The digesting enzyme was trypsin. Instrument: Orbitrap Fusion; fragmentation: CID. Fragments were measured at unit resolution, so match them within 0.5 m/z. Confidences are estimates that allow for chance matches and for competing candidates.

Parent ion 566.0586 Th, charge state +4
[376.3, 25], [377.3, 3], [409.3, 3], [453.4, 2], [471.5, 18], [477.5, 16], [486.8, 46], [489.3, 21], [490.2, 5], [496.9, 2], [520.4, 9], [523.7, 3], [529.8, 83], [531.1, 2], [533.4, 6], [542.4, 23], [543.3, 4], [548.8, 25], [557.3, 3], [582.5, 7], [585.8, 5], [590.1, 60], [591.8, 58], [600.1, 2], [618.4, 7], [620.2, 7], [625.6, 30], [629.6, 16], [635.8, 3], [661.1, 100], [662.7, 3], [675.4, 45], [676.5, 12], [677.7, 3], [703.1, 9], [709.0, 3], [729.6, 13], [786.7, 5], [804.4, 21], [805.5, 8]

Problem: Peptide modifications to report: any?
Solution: Yes. Modification entry: a TMT 6/10/11-plex tag on the N-terminus, carbamidomethylation on C4 and a TMT 6/10/11-plex tag on K16.

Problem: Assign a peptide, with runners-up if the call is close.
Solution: [TMT6plex]-RTVC[Carbamidomethyl]VFADAAHEGEIK[TMT6plex]
Certainty: 99%
Runners-up: nothing close

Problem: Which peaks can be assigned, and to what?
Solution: {"y(1)": 376.3, "y(1)+i": 377.3, "b(11)³⁺": 486.8, "y(2)": 489.3, "y(2)+i": 490.2, "b(12)³⁺": 529.8, "y(8)²⁺": 542.4, "b(13)³⁺": 548.8, "b(8)²⁺": 590.1, "b(14)³⁺": 591.8, "y(3)": 618.4, "b(9)²⁺": 625.6, "b(15)³⁺": 629.6, "b(10)²⁺": 661.1, "y(4)": 675.4, "y(4)+i": 676.5, "y(11)²⁺": 709.0, "b(11)²⁺": 729.6, "y(5)": 804.4, "y(5)+i": 805.5}

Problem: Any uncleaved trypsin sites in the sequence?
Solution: Missed sites: 1, after R1.

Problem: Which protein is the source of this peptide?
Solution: 60S ribosomal protein L10a (PAPYR_5675, A0ABQ8UKK6), residues 62 to 77.

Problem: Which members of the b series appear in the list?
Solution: b8, b9, b10, b11, b12, b13, b14 and b15.